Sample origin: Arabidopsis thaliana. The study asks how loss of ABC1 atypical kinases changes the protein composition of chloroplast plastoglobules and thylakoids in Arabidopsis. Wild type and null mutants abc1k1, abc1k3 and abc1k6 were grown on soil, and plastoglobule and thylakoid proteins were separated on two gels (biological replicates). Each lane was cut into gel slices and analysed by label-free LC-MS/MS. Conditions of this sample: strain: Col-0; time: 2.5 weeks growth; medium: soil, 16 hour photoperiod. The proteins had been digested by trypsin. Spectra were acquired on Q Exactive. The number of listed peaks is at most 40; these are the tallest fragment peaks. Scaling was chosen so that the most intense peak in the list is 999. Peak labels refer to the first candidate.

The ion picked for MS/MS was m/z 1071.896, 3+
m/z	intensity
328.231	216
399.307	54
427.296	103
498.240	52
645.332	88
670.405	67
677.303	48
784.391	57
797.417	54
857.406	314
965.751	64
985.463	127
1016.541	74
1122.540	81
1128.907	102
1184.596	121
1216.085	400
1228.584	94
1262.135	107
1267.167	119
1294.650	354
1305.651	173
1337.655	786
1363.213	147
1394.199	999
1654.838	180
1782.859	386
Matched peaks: 645.332 = y5, 857.406 = y7 +PD, 985.463 = y8 +Q, 1782.859 = y15, 1216.085 = y21^2, 1337.655 = y24^2 +SGV, 1394.199 = y25^2 +L, 427.296 = b4, 1305.651 = y24-64^2
Rank 1: TLLVLSGVTSISM(ox)LESPENKIQPDFYTSK, 0.90
Modified residues: oxidation on M13